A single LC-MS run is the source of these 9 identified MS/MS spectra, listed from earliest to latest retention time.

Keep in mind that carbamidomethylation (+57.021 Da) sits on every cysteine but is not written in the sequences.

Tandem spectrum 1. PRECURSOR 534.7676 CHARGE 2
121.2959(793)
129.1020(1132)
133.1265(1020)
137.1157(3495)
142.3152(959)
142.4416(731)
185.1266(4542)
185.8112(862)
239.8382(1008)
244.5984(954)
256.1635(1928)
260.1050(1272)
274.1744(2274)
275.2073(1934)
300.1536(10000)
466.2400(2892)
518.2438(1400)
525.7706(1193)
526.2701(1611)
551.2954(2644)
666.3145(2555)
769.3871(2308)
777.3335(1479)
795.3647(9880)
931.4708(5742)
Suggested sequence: HK(+8)EDK(+8)DDR(+10) 99%
Precursor neutral mass: 1067.521 Da
Fragment annotation:
185.1266: y1
256.1635: b2-H2O
274.1744: b2
300.1536: y2
466.2400: y7 2+
518.2438: b4
525.7706: parent-H2O 2+
551.2954: y4
666.3145: y5
769.3871: b6
795.3647: y6
931.4708: y7

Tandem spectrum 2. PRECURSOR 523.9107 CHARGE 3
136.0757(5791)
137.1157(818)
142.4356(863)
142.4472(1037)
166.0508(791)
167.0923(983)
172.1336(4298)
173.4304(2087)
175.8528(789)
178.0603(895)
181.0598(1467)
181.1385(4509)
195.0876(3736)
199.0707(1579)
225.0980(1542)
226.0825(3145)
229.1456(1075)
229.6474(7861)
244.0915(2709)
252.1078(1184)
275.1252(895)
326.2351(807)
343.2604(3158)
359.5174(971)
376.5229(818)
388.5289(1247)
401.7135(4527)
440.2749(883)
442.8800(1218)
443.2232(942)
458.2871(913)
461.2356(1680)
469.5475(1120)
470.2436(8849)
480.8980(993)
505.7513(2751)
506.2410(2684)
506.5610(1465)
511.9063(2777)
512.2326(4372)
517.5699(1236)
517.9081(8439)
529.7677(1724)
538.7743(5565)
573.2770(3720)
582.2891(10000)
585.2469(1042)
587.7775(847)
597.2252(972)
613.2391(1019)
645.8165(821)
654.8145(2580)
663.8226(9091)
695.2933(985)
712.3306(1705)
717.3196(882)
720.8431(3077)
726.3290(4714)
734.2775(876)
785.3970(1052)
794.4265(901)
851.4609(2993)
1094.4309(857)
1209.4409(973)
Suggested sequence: ENYSHHTQDDR(+6)R(+6) 99%
Precursor neutral mass: 1568.710 Da
Fragment annotation:
136.0757: imm. Y
172.1336: y2 2+
181.1385: y1
225.0980: internal-SH
226.0825: b2-H2O
229.6474: y3 2+
244.0915: b2
275.1252: internal-HH
326.2351: y2-NH3
343.2604: y2
388.5289: y9 3+
401.7135: y6 2+
440.2749: y3-H2O
442.8800: y10 3+
458.2871: y3
461.2356: y7-H2O 2+
470.2436: y7 2+
480.8980: y11 3+
517.9081: parent-H2O 3+
529.7677: y8-H2O 2+
538.7743: y8 2+
582.2891: y9 2+
613.2391: b5-H2O
654.8145: y10-H2O 2+
663.8226: y10 2+
695.2933: b11 2+
712.3306: y11-NH3 2+
720.8431: y11 2+
785.3970: y6-NH3
1094.4309: b9-H2O

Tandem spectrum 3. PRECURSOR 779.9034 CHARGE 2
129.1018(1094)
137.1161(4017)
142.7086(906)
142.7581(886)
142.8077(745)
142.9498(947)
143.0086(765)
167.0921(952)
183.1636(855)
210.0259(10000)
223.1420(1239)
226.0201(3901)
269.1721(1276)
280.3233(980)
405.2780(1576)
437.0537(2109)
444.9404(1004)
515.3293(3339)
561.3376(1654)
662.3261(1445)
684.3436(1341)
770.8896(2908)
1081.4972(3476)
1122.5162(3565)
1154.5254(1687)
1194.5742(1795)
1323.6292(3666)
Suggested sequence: K(+8)VELSESEEDK(+8)GGK(+8) 90%
Precursor neutral mass: 1557.792 Da
Fragment annotation:
137.1161: y1-H2O
269.1721: y3
405.2780: y4
662.3261: y12 2+
770.8896: parent-H2O 2+
1081.4972: y10
1154.5254: b10
1194.5742: y11
1323.6292: y12

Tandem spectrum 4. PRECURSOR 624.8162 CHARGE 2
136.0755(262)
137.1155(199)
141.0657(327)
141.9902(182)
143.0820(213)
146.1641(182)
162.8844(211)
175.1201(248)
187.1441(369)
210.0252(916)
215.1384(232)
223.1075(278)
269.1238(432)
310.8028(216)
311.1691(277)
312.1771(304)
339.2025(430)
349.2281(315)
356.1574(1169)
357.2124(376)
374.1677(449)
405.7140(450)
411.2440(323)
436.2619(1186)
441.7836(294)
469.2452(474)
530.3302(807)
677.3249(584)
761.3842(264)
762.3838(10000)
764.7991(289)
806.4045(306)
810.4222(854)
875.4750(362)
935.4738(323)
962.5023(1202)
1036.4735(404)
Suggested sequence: GTQSIPNDSPAR(+6) 90%
Precursor neutral mass: 1247.618 Da
Fragment annotation:
141.0657: b2-H2O
269.1238: b3-H2O
349.2281: y3
356.1574: b4-H2O
374.1677: b4
436.2619: y4
469.2452: b5-H2O
762.3838: y7
875.4750: y8
962.5023: y9

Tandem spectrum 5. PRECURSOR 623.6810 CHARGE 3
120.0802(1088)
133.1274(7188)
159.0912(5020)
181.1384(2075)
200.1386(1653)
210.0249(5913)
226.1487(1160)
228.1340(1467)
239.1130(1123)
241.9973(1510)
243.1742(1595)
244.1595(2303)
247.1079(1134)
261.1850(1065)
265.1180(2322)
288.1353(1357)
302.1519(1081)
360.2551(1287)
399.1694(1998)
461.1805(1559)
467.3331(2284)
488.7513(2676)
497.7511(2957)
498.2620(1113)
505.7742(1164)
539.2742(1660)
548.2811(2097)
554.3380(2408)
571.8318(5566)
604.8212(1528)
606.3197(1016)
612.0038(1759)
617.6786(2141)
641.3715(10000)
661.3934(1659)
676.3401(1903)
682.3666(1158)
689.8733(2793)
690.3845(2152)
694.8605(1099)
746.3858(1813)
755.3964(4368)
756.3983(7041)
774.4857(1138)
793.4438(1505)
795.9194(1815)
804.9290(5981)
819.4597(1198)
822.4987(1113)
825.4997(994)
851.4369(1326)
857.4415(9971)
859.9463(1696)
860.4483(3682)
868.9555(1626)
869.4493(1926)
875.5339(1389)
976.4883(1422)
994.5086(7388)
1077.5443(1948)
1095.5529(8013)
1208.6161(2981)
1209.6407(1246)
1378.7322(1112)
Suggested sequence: K(+4)QVMGLITHTDSPYIR(+6) 99%
Precursor neutral mass: 1868.021 Da
Fragment annotation:
181.1384: y1
200.1386: internal-QV-CO
228.1340: internal-QV
239.1130: internal-TH
243.1742: b2-H2O
244.1595: b2-NH3
261.1850: b2
288.1353: internal-VMG
302.1519: internal-MGL
360.2551: b3
488.7513: y8-H2O 2+
497.7511: y8 2+
539.2742: y9-H2O 2+
548.2811: y9 2+
554.3380: y4
604.8212: y10 2+
606.3197: b11-NH3 2+
617.6786: parent-H2O 3+
641.3715: y5
661.3934: b6
689.8733: y12 2+
746.3858: y13-H2O 2+
755.3964: y13 2+
756.3983: y6
774.4857: b7
795.9194: y14-H2O 2+
804.9290: y14 2+
857.4415: y7
859.9463: y15-H2O 2+
860.4483: y15-NH3 2+
868.9555: y15 2+
869.4493: y15 2+ isotope
875.5339: b8
976.4883: y8-H2O
994.5086: y8
1077.5443: y9-H2O
1095.5529: y9
1208.6161: y10
1378.7322: y12

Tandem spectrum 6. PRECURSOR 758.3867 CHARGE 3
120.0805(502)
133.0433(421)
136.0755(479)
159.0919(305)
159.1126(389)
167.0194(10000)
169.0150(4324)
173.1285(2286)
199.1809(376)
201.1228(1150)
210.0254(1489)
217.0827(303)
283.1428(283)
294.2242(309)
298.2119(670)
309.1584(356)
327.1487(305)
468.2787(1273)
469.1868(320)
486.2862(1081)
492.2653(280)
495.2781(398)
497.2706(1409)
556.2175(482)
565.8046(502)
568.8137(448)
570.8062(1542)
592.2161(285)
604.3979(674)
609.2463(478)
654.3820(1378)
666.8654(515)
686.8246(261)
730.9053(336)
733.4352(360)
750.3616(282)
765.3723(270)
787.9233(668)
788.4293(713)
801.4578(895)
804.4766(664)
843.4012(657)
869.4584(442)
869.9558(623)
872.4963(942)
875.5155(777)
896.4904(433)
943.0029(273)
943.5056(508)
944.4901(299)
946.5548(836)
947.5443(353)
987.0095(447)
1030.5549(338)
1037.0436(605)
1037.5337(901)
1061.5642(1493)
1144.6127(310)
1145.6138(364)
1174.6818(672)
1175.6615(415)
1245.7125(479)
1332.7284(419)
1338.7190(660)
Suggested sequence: TVTSFYNQSAIDAAAEK(+8)PSVR(+10) 99%
Precursor neutral mass: 2272.138 Da
Fragment annotation:
120.0805: imm. F
136.0755: imm. Y
173.1285: a2
201.1228: b2
468.2787: y4
604.3979: y5
666.8654: y13 2+
730.9053: y14 2+
733.4352: y6
787.9233: y15 2+
788.4293: y15 2+ isotope
804.4766: y7
869.4584: y16 2+
869.9558: y16 2+ isotope
875.5155: y8
943.0029: y17 2+
943.5056: y17 2+ isotope
946.5548: y9
1037.0436: y19 2+
1061.5642: y10
1174.6818: y11
1245.7125: y12
1332.7284: y13

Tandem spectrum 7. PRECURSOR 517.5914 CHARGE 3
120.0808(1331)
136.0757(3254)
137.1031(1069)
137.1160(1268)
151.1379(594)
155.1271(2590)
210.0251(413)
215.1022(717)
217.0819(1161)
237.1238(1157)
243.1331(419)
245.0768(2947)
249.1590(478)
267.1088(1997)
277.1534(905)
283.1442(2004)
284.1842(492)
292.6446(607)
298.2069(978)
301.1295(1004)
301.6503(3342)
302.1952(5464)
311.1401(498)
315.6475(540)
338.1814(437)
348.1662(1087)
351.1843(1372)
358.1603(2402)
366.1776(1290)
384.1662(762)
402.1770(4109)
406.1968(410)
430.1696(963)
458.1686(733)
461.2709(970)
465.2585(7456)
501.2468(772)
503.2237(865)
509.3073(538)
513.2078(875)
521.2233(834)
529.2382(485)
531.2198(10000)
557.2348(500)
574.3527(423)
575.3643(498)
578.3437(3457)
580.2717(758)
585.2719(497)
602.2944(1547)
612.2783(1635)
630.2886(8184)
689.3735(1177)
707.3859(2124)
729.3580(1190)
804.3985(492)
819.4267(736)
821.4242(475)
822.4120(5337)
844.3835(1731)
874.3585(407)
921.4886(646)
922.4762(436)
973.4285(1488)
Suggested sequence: TYHEVVDEIYFK(+8) 99%
Precursor neutral mass: 1549.752 Da
Fragment annotation:
120.0808: imm. F
136.0757: imm. Y
137.1160: y1-H2O
155.1271: y1
215.1022: internal-VD
217.0819: internal-DE-CO
237.1238: a2
243.1331: internal-EI
245.0768: internal-DE
249.1590: internal-IY-CO
267.1088: internal-HE
277.1534: internal-IY
283.1442: internal-YF-CO
284.1842: y2-H2O
301.1295: internal-YH
302.1952: y2
311.1401: internal-YF
315.6475: b5 2+
348.1662: internal-HEV-H2O
358.1603: internal-DEI
366.1776: internal-HEV
384.1662: b3-H2O
402.1770: b3
406.1968: internal-EIY
430.1696: internal-YHE
465.2585: y3
503.2237: a4
513.2078: b4-H2O
521.2233: internal-DEIY
529.2382: internal-YHEV
531.2198: b4
578.3437: y4
602.2944: a5
612.2783: b5-H2O
630.2886: b5
689.3735: y5-H2O
707.3859: y5
729.3580: b6
804.3985: y6-H2O
822.4120: y6
844.3835: b7
921.4886: y7
973.4285: b8

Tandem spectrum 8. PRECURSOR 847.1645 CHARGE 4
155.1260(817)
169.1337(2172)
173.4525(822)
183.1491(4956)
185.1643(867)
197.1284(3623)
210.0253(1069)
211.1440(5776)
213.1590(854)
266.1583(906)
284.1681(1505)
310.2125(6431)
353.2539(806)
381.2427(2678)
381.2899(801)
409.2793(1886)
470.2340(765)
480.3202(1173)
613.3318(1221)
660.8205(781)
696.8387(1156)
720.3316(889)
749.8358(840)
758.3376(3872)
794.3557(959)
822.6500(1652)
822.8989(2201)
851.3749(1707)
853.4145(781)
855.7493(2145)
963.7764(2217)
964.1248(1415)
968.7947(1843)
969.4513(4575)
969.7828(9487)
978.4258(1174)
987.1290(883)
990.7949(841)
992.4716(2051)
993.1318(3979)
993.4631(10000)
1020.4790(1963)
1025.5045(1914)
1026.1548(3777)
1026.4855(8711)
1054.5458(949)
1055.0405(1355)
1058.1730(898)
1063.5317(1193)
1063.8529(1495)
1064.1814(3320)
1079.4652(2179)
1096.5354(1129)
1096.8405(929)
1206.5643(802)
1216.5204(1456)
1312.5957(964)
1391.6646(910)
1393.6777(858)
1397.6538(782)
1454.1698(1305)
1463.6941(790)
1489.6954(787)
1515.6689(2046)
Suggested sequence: VPLVAPEDLR(+10)DDIIENAPTTHTEEYSGEEK(+8) 90%
Precursor neutral mass: 3384.629 Da
Fragment annotation:
155.1260: y1
169.1337: a2
197.1284: b2
266.1583: y2-H2O
284.1681: y2
310.2125: b3
381.2899: a4
409.2793: b4
470.2340: y4
480.3202: b5
720.3316: y6
749.8358: y13-NH3 2+
758.3376: y13 2+
855.7493: y22 3+
969.4513: y25 3+
969.7828: y25 3+ isotope
978.4258: y8
993.1318: y26 3+
993.4631: y26 3+ isotope
1026.1548: y27 3+
1026.4855: y27 3+ isotope
1063.8529: y28 3+
1064.1814: y28 3+ isotope
1079.4652: y9
1216.5204: y10
1515.6689: y13

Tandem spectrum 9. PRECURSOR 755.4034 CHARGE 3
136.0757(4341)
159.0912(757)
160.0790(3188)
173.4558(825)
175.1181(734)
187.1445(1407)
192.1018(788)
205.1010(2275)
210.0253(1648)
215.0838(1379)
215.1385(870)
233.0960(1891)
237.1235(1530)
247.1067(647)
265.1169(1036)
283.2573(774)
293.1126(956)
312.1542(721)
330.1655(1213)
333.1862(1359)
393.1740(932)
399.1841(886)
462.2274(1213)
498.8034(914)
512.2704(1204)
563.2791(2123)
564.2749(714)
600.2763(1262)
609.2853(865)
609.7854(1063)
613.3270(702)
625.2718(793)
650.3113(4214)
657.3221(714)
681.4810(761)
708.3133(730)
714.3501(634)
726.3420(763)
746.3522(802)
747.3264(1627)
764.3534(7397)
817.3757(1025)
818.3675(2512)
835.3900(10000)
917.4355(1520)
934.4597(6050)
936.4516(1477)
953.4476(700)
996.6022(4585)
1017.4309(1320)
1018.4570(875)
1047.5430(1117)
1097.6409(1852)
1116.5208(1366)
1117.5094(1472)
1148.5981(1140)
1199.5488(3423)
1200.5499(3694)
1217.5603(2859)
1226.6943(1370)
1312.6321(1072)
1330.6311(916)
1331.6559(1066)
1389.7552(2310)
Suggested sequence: MTLDTLSIYETPSMGLLDK(+4)K(+4) 90%
Precursor neutral mass: 2263.188 Da
Fragment annotation:
136.0757: imm. Y
205.1010: a2
215.0838: b2-H2O
233.0960: b2
283.2573: y2
312.1542: internal-TLD-H2O
330.1655: internal-TLD
498.8034: y9 2+
657.3221: b6-H2O
681.4810: y6
996.6022: y9
1097.6409: y10
1226.6943: y11
1389.7552: y12

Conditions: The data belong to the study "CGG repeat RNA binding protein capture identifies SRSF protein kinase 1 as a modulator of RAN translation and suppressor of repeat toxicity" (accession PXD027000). Taxon: Homo sapiens. The study captures proteins bound to CGG repeat RNA inside cells to find regulators of repeat-associated non-AUG (RAN) translation in FXTAS. HEK293T cells were SILAC-labelled, with light cells expressing a PP7-tagged AUG-nLuc control RNA, medium cells a CGG100 repeat RNA and heavy cells a GGGGCC70 repeat RNA. Tagged RNAs were pulled down via FLAG-tagged PP7 coat protein under basal conditions or after thapsigargin-induced stress, in two independent experiments. The sample: strain: HEK293T; material: cells; extract: FLAG pull-down of PP7-tagged RNA. Proteins were digested with trypsin. Instrument: Orbitrap Fusion; fragmentation: HCD.